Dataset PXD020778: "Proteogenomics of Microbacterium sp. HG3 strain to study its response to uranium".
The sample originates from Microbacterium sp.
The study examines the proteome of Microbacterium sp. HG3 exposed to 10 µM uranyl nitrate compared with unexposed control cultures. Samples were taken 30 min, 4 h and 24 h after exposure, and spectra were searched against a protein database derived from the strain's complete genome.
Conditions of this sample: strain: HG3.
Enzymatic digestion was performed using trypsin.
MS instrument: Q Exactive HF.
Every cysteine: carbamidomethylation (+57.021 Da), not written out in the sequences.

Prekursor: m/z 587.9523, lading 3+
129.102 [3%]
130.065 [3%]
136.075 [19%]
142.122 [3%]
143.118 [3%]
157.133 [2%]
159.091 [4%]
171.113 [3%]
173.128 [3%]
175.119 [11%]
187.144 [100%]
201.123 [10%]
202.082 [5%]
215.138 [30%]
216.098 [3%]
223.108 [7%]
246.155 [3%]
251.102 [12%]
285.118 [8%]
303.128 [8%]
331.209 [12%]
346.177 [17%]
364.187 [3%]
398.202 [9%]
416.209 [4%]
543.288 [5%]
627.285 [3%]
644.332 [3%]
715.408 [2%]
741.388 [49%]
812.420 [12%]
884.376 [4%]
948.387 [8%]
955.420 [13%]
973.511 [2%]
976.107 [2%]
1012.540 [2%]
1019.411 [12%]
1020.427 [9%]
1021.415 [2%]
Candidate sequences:
1. TLLSNTIASSM(+15.99)DEHAR | fairly confident, 90%
Mods: oxidation on M11; Molecular formula: C71H120N22O28S; Theoretical neutral mass: 1760.8363 Da; Mass error: -0.7 ppm; Intensity explained: 52%
Peak identities:
y1+ +R	175.12
y2+ +A	246.16
y5+ +DEH	627.29
y8+ +SSM(+15.99)	948.39
y9+ +A	1019.41
b2+ +TL	215.14
y9-CH4SO+	955.42
a2+	187.14
int LS-CO	173.13
int LS	201.12
int SN	202.08
int NT	216.10
int SNT-H2O	285.12
int SNT	303.13
Likely interfering peptide: YSIAPTPDGVR (2+, m/z 588.31): b2+ 251.10, y3+ 331.21, b3+ 364.19, y5+ 543.29, y6+ 644.33, y7+ 741.39, y8+ 812.42, y10+ 1012.54